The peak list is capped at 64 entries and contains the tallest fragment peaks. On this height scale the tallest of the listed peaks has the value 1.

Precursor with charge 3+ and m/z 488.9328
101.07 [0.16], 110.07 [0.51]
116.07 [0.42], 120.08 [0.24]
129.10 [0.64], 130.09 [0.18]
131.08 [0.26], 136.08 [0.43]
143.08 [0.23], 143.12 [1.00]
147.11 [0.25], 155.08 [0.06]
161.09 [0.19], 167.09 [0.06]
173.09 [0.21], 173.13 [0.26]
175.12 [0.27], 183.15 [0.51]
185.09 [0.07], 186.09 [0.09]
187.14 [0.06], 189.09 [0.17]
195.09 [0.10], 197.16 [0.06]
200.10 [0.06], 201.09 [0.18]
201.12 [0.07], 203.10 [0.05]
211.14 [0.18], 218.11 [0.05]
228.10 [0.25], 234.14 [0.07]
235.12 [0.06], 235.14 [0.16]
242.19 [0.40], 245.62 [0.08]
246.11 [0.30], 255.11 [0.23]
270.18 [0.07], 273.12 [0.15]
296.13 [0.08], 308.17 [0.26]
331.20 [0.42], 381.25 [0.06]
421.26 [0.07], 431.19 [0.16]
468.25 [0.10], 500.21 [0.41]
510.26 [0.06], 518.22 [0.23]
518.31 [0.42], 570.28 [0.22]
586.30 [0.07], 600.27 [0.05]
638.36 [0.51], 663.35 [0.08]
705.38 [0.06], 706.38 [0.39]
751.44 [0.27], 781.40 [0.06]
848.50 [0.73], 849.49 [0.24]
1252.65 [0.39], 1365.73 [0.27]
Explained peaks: 101.07 [imm. Q] | 110.07 [imm. H] | 129.10 [y1-H2O+] | 130.09 [y1-NH3+] | 131.08 [a1+] | 147.11 [y1+] | 218.11 [a2+] | 228.10 [b2-H2O+] | 234.14 [y2+] | 246.11 [b2+] | 255.11 [SGQ-H2O internal] | 273.12 [SGQ internal] | 308.17 [GIH internal] | 331.20 [y3+] | 381.25 [PIGI internal] | 421.26 [IGIH internal] | 431.19 [b4+] | 468.25 [y4+] | 500.21 [b5-H2O+] | 518.22 [b5+] | 518.31 [PIGIH internal] | 638.36 [y6+] | 751.44 [y7+] | 848.50 [y8+]
Best hit: (cam)-TSGQSVPIGIHPSK
ID confidence: likely, 70%
Could also be: none of these (unlikely, 30%)
Observed mass: 1463.777 Da

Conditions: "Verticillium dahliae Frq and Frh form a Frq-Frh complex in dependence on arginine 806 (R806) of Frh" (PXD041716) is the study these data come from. Sample origin: Verticillium dahliae JR2. Sample details: strain: JR2; material: mycelium; medium: simulated xylem medium; time: 2 days; extract: GFP pull-down eluate. The protease here was trypsin. Data were collected on Q Exactive HF. The software merged each recognised isotope cluster into one peak at charge 1.